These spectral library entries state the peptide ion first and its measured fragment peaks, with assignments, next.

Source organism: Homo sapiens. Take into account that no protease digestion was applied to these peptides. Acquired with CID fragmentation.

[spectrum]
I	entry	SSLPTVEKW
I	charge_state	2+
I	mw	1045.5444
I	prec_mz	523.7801
Peak	m/z	INTENSITY	label
1	151.091	26
2	154.401	2
3	166.704	2
4	169.457	2
5	178.244	31
6	178.254	14
7	184.206	2
8	188.070	12
9	205.097	9	y1
10	205.780	2
11	236.592	2
12	239.102	3
13	243.491	2
14	270.144	25	b3-H2O
15	301.059	5
16	327.337	2
17	333.191	10	y2
18	344.327	2
19	380.203	17	y6++
20	386.139	9
21	400.026	3
22	436.747	24	y7++
23	457.174	25
24	462.235	5	y3
25	466.103	3
26	466.568	3
27	474.056	3
28	478.313	2
29	488.050	3
30	492.208	9
31	497.057	5
32	497.558	10
33	505.570	3
34	505.719	3
35	505.761	3
36	506.062	10
37	506.508	3
38	507.110	10
39	507.857	2
40	508.103	3
41	514.065	3
42	515.001	3
43	535.207	3
44	585.322	4	b6
45	591.278	27
46	665.051	3
47	678.350	3
48	696.358	3	b7-H2O
49	714.366	9	b7
50	759.401	100	y6
51	809.350	5
52	842.465	4	b8
53	843.466	4	b8 13C
54	844.453	7
55	864.413	3
56	866.372	3
57	872.488	5	y7
58	914.445	3
Confidence: firm, 99%

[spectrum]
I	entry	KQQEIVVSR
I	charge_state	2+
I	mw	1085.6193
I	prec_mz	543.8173
Peak	m/z	INTENSITY	label
1	151.091	22
2	175.119	2	y1
3	178.241	5
4	178.251	28
5	205.097	3
6	222.123	3
7	223.107	7
8	235.300	2
9	239.150	14	b2-H2O
10	240.096	7
11	240.134	16	b2-NH3
12	245.123	3	y2-NH3
13	257.160	4	b2
14	262.150	16	y2
15	361.218	30	y3
16	368.192	3	b3-NH3
17	369.140	13
18	406.733	3	y7-H2O++
19	425.727	2
20	429.775	2
21	454.229	4
22	460.287	52	y4
23	461.740	4
24	462.252	4
25	470.764	88	y8-H2O++
26	478.251	3
27	479.768	12	y8++
28	482.223	8
29	484.764	2
30	486.765	9
31	496.204	2
32	497.235	4	b4-NH3
33	514.262	3	b4
34	517.785	3
35	525.756	27
36	525.798	3
37	526.298	20
38	526.789	31
39	527.944	2
40	561.753	4
41	561.802	4
42	561.865	2
43	571.694	2
44	573.371	31	y5
45	581.289	3
46	609.333	3	b5-H2O
47	610.320	4	b5-NH3
48	620.313	3
49	627.344	4	b5
50	638.326	29
51	684.403	2	y6-H2O
52	702.413	41	y6
53	709.388	2	b6-NH3
54	726.411	3	b6
55	766.419	4
56	812.464	4	y7-H2O
57	813.444	12	y7-NH3
58	825.482	8	b7
59	830.472	100	y7
60	837.452	4
61	940.520	17	y8-H2O
62	941.511	25	y8-NH3
63	958.529	84	y8
64	969.512	3
Confidence: firm, 99%